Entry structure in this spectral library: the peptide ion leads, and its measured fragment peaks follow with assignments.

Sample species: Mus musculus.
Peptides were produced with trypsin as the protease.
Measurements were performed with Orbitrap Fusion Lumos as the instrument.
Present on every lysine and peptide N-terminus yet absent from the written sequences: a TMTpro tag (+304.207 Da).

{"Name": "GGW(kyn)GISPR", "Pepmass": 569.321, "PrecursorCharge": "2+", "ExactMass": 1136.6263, "mz_array": [110.071,112.087,115.086,136.076,140.082,157.097,157.108,158.092,175.119,178.301,212.139,213.066,230.150,230.170,233.180,238.081,255.145,269.170,272.171,288.203,294.693,298.155,305.214,323.224,342.177,359.204,360.756,362.235,367.219,375.219,378.230,388.288,390.303,392.246,418.299,419.256,424.733,428.262,436.284,437.267,440.282,451.319,484.812,495.307,505.293,510.807,512.827,522.358,529.308,548.022,548.302,548.354,548.688,564.403,565.327,590.304,595.317,606.405,609.329,618.378,627.866,640.373,640.891,647.326,647.442,648.339,666.351,669.400,687.323,694.343,702.356,706.332,720.418,751.440,761.431,765.936,776.400,779.435,790.397,833.422,838.474,848.455,866.467,888.440,890.453,905.459,908.469,920.470,945.463,947.482,951.502,959.477,965.588,976.495,978.612,996.633,1004.491,1005.488,1107.620,1119.626], "intensity_array": [19,6,6,2,6,3,4,9,31,3,6,4,4,34,10,2,55,3,24,5,3,4,22,28,20,9,6,7,5,4,3,9,3,4,6,6,4,5,18,3,6,28,3,3,7,3,3,6,8,3,6,14,3,4,3,3,3,4,7,2,5,4,3,7,3,4,32,4,4,3,38,3,5,17,3,3,6,21,4,6,4,7,25,3,4,10,19,3,3,9,4,19,3,100,4,3,3,7,9,18], "annotation": ["","imm(R-NH3)","","","","","y1-H2O+","y1-NH3+","y1+","","","","","","","","y2-NH3+","","y2+","","","","whole tag","","y3-NH3+","y3+","","b1+","","","","","","","","b2+","","","","","","","","","","","","","y5+","","","","","","","","","","b3+","","","","","","","b4-H2O+","b4+","","","","y6-NH3+","","","a5+","b5-H2O+","","y7+","b5+","","","a6+","b6-H2O+","b6+","","","","","","","","","","","","","","","","",""]}
Certainty: 0.90

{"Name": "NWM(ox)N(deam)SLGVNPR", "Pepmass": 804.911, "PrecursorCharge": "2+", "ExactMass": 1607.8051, "mz_array": [113.071,118.505,136.075,138.054,143.629,163.667,175.119,178.301,187.391,211.108,212.138,224.102,224.141,230.170,232.176,244.743,255.144,272.171,288.202,305.214,321.209,323.225,323.454,348.255,369.187,386.214,388.287,391.262,418.298,419.256,450.317,451.318,475.790,534.319,538.351,542.301,576.493,577.340,596.312,605.336,655.387,666.445,670.340,688.372,706.385,710.395,717.445,724.406,742.419,742.497,746.433,749.388,752.366,768.398,770.385,783.417,797.398,811.441,822.410,839.434,857.445,867.399,890.429,940.481,1060.537,1083.519,1124.542,1126.560,1159.602,1240.598,1273.652,1315.642,1366.663,1367.659,1371.667,1383.677,1387.685,1417.696,1444.697,1447.811,1449.664,1450.827,1453.677,1527.791,1544.811], "intensity_array": [4,1,1,2,2,2,4,4,2,2,2,7,2,12,3,2,15,11,2,13,2,7,2,3,9,6,3,5,3,18,2,10,2,2,8,3,2,16,3,7,5,3,3,5,3,4,2,2,100,3,3,5,3,3,3,2,3,7,2,6,15,4,3,6,3,3,2,7,4,3,5,4,3,6,4,16,21,3,2,3,3,3,3,6,82], "annotation": ["","","","","","","y1+","","","","","","","","","","y2-NH3+","y2+","","whole tag","","","","","y3-NH3+","y3+","","a1+","","b1+","","","","","","y5+","","a2+","","b2+","y6+","","","b3-CH4SO+","","","","y7-H2O+","y7+","","","","b3+","","","","","","","y8-H2O+","y8+","b4+","b5-CH4SO+","y9-CH4SO+","b7-CH4SO+","","b7+","y10-CH4SO+","b8-CH4SO+","","b9-CH4SO+","","","","","","","","","","","","","",""]}
Certainty: 0.98

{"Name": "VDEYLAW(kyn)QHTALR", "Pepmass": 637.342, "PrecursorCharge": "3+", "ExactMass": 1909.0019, "mz_array": [110.071,120.044,120.081,136.076,146.060,157.134,158.092,163.087,173.071,174.055,175.119,185.129,191.082,221.104,230.170,239.114,245.077,248.114,249.160,256.108,262.119,266.125,271.177,277.155,278.662,284.103,288.203,305.215,319.140,319.194,323.226,348.221,350.146,352.196,359.241,376.289,388.289,404.283,408.140,416.263,418.298,421.183,423.235,442.278,451.321,460.289,470.274,519.310,544.327,548.374,556.317,561.332,566.349,577.326,579.337,597.347,620.358,628.285,647.353,648.353,661.456,674.417,690.370,694.407,707.395,708.381,724.394,725.405,763.385,773.486,774.422,783.421,793.406,810.415,811.416,844.521,850.414,880.444,896.504,897.477,898.454,915.479,922.458,923.496,924.501,968.507,986.517,995.537,1012.564,1082.581,1099.600,1113.622,1116.632,1185.612,1262.663,1273.767,1313.665,1391.706,1506.730,1893.003], "intensity_array": [10,2,3,46,13,2,2,4,1,11,17,2,3,2,6,3,2,2,1,2,5,2,2,1,2,2,4,5,1,2,3,2,2,2,8,3,1,13,2,1,1,2,5,2,6,23,2,26,2,3,1,3,2,3,8,47,8,2,4,86,3,6,2,1,8,12,2,36,3,2,3,18,2,4,100,2,1,5,5,2,15,33,2,1,27,4,46,11,11,2,10,2,2,4,3,18,2,2,4,2], "annotation": ["imm(H)","","","imm(Y)","","internal LA-CO","y1-NH3+","","","","y1+","internal LA","","internal HT-H2O","","internal HT","internal DE","","internal YL-CO","","internal AW(kyn)","internal QH","y2-NH3+","internal YL","","","y2+","whole tag","internal W(kyn)Q","","","","","","y3+","a1+","","b1+","internal DEY","","","","internal HTAL","y4-H2O+","","y4+","","b2+","","","","","","","y5-H2O+","y5+","a3+","","","b3+","","","","","y6-H2O+","y6-NH3+","","y6+","","","","a4+","b4-H2O+","","b4+","","","","a5+","y7-H2O+","y7-NH3+","y7+","","","b5+","y8-H2O+","y8+","b6+","","y9-NH3+","y9+","","","b7+","y10+","","b8+","y11+","y12+",""]}
Certainty: 0.90